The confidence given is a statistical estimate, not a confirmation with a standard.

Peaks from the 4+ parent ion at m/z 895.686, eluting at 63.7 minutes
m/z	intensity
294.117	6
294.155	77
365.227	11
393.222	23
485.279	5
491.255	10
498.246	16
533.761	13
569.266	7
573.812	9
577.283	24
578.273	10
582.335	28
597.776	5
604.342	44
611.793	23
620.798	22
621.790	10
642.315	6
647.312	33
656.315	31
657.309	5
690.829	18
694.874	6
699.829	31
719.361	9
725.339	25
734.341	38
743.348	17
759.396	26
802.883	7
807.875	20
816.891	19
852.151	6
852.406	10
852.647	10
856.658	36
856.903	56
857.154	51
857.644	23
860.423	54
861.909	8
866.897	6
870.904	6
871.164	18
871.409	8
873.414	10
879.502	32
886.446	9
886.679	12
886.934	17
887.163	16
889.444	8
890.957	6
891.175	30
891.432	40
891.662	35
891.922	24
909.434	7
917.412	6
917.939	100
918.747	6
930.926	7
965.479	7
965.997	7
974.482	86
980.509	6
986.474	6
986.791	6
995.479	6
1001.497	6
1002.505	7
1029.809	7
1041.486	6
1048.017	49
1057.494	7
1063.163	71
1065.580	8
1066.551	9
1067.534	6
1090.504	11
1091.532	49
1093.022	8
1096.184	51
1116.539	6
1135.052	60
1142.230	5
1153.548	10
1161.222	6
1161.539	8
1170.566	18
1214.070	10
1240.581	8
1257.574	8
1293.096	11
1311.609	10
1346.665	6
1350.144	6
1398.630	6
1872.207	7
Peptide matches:
- VGHVTERTDASSASSFLDSDELERTGIDLGTTGR (prob. 99%)
Molecular formula: C147H239N45O59; Share of listed intensity explained: 73%; Cleavages seen: 20 of 33; Protein: RNA-binding protein 39 (RBM39, Q14498); Protein positions: 323-356; Organism: Homo sapiens; Neutral mass: 3578.715 Da; Stretches of unproven order: V1-G2, T5-E6, R7-D9, S19-D20, L22-E23, R24-I27, G30-R34
Fragment annotation:
m/z 491.255: y5+
m/z 604.342: y6+
m/z 719.361: y7+
m/z 573.812: y11++
m/z 694.874: y13++
m/z 759.396: y14++
m/z 860.423: y16++
m/z 917.939: y17++
m/z 974.482: y18++
m/z 1048.017: y19++
m/z 1091.532: y20++
m/z 1135.052: y21++
m/z 1170.566: y22++
m/z 1214.070: y23++
m/z 1257.574: y24++
m/z 1293.096: y25++
m/z 986.474: y28+++
m/z 1063.163: y30+++
m/z 1096.184: y31+++
m/z 856.658: y32++++
m/z 294.155: b3+
m/z 393.222: b4+
m/z 995.479: b9+
m/z 498.246: b9++
m/z 533.761: b10++
m/z 1153.548: b11+
m/z 577.283: b11++
m/z 1240.581: b12+
m/z 620.798: b12++
m/z 1311.609: b13+
m/z 656.315: b13++
m/z 1398.630: b14+
m/z 699.829: b14++
m/z 743.348: b15++
m/z 816.891: b16++
m/z 873.414: b17++
m/z 930.926: b18++
m/z 909.434: y17-NH3++
m/z 965.479: y18-H2O++
m/z 1161.539: y22-H2O++
m/z 611.793: b12-H2O++
m/z 647.312: b13-H2O++
m/z 690.829: b14-H2O++
m/z 734.341: b15-H2O++
m/z 807.875: b16-H2O++
m/z 365.227: a4+
m/z 891.175: p-H2O++++
m/z 891.432: p-NH3++++
m/z 856.903: y32++++ M+1
m/z 857.154: y32++++ M+2

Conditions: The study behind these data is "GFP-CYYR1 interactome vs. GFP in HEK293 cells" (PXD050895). The sample under study is from Homo sapiens. Recorded for this sample: strain: HEK293; material: cell lysate; extract: GFP-Trap affinity pull-down. Proteins were subjected to digestion with trypsin. MS2 spectra: HCD, acquired on Q Exactive HF-X.